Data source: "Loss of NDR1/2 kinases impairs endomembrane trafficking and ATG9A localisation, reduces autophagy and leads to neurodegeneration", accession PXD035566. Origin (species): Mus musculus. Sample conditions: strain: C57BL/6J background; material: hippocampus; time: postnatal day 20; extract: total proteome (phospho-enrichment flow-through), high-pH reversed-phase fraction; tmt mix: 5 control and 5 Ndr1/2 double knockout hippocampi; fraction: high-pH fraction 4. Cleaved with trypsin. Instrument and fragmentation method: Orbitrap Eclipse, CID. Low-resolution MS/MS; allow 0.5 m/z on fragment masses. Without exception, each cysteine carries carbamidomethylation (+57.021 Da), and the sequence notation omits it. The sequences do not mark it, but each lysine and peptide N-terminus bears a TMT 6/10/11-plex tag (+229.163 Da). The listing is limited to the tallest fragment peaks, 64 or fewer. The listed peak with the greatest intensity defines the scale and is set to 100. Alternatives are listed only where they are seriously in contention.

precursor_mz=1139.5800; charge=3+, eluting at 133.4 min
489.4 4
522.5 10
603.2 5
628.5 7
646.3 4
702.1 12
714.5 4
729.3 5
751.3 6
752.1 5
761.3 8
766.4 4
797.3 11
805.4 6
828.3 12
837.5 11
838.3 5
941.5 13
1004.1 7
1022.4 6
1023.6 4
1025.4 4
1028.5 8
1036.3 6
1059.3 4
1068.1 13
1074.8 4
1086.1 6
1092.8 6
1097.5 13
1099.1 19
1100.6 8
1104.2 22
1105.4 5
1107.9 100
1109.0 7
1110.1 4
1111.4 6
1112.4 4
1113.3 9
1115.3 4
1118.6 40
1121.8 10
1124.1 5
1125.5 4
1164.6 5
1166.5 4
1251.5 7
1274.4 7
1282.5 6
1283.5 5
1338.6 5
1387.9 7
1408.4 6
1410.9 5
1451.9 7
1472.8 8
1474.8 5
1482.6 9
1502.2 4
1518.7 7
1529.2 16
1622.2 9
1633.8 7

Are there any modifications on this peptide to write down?
Yes. Modification list: oxidation on M13 and oxidation on M17.

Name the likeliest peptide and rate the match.
DKEPDVLFVGDSM[+15.9949]VQLM[+15.9949]QQYEIWR [99%]

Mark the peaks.
522.5 [b5 2+], 603.2 [y4], 628.5 [b7 2+], 702.1 [b8 2+], 766.4 [y5], 837.5 [b11 2+], 1004.1 [b14 2+], 1022.4 [y7], 1068.1 [b15 2+], 1282.5 [y9], 1283.5 [y9 13C], 1529.2 [b22 2+], 1622.2 [b23 2+]